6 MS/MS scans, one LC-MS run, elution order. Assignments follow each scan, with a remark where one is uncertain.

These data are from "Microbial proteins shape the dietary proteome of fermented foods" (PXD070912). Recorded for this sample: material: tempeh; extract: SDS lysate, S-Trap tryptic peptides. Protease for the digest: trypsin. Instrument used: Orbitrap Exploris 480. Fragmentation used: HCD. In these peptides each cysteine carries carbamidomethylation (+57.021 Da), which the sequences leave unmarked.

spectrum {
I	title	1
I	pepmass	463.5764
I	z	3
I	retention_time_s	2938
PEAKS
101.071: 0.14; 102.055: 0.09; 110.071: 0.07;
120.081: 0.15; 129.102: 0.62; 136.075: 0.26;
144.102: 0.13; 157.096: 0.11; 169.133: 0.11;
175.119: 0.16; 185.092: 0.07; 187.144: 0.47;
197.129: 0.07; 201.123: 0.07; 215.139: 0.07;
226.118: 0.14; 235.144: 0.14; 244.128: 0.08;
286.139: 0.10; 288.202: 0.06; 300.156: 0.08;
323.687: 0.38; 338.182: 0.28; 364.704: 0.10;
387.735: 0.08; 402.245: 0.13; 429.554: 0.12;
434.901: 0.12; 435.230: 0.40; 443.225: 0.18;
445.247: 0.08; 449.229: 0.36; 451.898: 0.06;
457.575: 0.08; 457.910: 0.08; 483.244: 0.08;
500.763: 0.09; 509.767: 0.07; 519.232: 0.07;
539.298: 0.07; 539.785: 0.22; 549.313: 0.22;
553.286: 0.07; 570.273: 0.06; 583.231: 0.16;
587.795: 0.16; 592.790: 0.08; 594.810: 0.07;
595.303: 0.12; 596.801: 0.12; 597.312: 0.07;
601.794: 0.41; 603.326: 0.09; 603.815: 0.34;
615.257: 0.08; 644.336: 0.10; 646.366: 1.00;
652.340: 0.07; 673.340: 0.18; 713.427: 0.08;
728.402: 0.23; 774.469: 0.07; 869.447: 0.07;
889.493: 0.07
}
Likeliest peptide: no reliable match

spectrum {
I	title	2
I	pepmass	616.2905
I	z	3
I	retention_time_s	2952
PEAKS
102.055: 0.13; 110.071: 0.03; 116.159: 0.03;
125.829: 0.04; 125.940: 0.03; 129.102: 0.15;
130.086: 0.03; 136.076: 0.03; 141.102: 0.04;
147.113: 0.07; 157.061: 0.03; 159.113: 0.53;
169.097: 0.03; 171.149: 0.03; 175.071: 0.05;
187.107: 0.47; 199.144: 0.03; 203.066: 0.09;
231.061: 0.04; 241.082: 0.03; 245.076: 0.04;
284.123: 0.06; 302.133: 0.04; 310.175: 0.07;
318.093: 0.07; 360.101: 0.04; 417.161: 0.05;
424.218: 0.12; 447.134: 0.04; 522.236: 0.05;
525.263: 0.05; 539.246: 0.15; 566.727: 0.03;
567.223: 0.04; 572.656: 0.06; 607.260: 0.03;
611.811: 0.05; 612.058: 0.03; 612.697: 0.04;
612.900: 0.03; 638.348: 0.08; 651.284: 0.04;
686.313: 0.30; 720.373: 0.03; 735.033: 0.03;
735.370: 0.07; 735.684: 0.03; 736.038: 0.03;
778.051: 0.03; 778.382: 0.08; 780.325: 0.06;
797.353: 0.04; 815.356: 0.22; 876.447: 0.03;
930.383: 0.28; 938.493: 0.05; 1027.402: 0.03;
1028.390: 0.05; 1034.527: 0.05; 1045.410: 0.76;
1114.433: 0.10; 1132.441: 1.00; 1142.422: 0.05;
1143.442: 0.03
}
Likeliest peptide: HQQQEEEGGSVLSGFSK
Probability correct: 0.90
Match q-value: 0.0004
Order taken from the database: H1-Q4, G8-V11, S13-S16
Peaks accounted for: 147.113 y1 | 525.263 y5 | 638.348 y6 | 938.493 y10 | 522.236 b4 | 651.284 b5 | 780.325 b6 | 129.102 y1-H2O | 130.086 y1-NH3 | 102.055 immonium E | 110.071 immonium H

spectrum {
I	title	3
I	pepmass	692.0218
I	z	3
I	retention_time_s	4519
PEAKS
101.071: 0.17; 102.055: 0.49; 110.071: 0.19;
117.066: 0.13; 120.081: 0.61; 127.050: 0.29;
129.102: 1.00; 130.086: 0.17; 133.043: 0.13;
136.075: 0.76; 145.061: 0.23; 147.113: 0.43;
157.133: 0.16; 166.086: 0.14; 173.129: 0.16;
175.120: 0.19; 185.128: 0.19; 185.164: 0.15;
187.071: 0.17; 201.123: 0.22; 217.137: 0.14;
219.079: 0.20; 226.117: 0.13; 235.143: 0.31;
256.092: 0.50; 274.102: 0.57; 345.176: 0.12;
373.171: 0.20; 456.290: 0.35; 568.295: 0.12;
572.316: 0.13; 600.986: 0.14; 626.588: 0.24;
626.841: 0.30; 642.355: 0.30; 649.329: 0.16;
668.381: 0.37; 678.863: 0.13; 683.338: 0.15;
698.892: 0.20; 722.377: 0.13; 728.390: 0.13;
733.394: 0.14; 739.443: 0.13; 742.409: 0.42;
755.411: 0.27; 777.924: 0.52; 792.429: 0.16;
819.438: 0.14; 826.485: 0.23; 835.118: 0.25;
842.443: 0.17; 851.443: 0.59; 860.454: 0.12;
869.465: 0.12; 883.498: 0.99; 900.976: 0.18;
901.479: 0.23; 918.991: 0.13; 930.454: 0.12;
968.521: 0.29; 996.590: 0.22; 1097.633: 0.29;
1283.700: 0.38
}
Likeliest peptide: ADYDVEVKGVEISPDPIAR with an M+1 precursor
Probability correct: 0.65
Alternative assignments: none of these (prob. 0.35)
Peaks accounted for: 175.120 y1 | 456.290 y4 | 668.381 y6 | 755.411 y7 | 187.071 b2 | 102.055 immonium E | 136.075 immonium Y

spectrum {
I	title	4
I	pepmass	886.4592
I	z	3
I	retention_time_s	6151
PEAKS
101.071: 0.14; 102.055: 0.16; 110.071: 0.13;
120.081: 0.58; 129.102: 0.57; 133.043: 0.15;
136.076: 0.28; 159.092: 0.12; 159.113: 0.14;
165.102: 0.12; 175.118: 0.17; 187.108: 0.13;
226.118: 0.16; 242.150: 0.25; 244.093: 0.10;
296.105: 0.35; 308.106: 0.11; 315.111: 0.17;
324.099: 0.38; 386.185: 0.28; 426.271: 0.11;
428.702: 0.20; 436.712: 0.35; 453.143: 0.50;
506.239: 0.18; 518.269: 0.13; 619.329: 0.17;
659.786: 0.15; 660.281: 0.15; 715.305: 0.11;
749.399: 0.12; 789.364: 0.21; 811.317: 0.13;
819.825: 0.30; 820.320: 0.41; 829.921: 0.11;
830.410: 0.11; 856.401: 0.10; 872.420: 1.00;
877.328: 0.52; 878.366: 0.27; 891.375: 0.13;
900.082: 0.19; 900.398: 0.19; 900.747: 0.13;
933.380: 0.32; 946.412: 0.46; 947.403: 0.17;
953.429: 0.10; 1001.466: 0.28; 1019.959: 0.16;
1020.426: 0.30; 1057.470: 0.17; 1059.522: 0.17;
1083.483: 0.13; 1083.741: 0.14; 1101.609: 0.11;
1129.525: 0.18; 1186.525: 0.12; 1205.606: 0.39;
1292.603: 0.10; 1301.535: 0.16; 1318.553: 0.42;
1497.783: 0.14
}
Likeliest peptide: GALIAIFDSGVDPAADGLQITSDGKPK with an M+1 precursor
Probability correct: 0.55
Alternative assignments: none of these (prob. 0.45)
Peaks accounted for: 1497.783 y15 | 749.399 y15^2 | 1059.522 y21^2 | 242.150 b3 | 426.271 b5 | 129.102 y1-H2O | 101.071 a2 | 120.081 immonium F

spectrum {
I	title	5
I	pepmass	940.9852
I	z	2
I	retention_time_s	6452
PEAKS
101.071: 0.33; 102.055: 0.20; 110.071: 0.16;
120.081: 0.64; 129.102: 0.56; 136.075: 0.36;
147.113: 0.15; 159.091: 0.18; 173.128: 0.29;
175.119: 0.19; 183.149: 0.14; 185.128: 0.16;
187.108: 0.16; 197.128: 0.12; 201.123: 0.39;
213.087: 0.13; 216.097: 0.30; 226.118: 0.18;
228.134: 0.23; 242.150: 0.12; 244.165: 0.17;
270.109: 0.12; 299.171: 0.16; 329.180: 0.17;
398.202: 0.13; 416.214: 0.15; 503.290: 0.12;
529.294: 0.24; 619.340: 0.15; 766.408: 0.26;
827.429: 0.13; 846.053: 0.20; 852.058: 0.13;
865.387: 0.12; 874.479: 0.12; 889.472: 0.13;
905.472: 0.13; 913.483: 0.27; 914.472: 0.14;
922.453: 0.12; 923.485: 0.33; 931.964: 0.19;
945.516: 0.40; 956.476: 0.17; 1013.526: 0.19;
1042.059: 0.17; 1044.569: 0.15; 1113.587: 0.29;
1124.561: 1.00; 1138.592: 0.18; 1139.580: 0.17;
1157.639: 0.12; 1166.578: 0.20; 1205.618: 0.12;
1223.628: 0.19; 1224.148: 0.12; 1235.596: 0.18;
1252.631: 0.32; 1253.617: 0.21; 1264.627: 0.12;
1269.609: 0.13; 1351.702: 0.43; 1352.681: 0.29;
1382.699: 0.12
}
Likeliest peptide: SLSQIVQ[Deamidated]PAFESAFDLK
Probability correct: 0.50
Alternative assignments: SLSQIVQPAFESAFDLK with an M+1 precursor (prob. 0.35); none of these (prob. 0.15)
Either deamidation, or the instrument picked a heavier isotope.
Peaks accounted for for the first candidate: 147.113 y1 | 956.476 y8 | 1124.561 y10 | 1253.617 y11 | 1352.681 y12 | 201.123 b2 | 416.214 b4 | 529.294 b5 | 129.102 y1-H2O | 1235.596 y11-H2O | 398.202 b4-H2O | 173.128 a2 | 931.964 precursor-H2O^2 | 329.180 int LSQ | 101.071 immonium Q | 102.055 immonium E | 120.081 immonium F

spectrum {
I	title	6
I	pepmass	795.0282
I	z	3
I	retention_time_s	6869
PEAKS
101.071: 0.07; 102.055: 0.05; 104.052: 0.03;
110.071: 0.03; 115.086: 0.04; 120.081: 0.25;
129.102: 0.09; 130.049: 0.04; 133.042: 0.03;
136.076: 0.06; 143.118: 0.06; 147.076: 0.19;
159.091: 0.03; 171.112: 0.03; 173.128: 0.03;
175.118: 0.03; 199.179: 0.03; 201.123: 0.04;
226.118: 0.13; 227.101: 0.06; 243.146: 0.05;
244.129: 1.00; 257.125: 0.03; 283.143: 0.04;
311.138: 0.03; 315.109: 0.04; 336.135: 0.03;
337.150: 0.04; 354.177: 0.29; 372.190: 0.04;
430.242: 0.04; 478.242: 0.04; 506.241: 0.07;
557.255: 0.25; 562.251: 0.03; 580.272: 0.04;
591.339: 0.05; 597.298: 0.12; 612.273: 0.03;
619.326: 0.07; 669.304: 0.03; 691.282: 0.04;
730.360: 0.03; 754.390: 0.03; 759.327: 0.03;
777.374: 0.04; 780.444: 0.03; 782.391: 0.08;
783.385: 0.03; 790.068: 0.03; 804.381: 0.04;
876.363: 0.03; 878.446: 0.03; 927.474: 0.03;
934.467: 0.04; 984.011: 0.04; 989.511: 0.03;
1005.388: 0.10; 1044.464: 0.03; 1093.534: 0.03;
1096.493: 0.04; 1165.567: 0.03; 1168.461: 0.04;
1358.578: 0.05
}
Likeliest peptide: GIFGMIYPGCPSTFEEPQQPQ
Probability correct: 0.90
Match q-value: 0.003
Order taken from the database: G1-I2, F3-M5, P8-C10, P11-E16, P17-Q18
Peaks accounted for: 147.076 y1 | 244.129 y2 | 372.190 y3 | 597.298 y5 | 171.112 b2 | 506.241 b5 | 619.326 b6 | 782.391 b7 | 1096.493 b10 | 130.049 y1-NH3 | 226.118 y2-H2O | 227.101 y2-NH3 | 354.177 y3-H2O | 580.272 y5-NH3 | 143.118 a2 | 754.390 a7 | 257.125 int QQ | 315.109 int PGC | 336.135 int FGM | 562.251 int PSTFE | 101.071 immonium Q | 102.055 immonium E | 104.052 immonium M | 120.081 immonium F | 133.042 immonium C(cam) | 136.076 immonium Y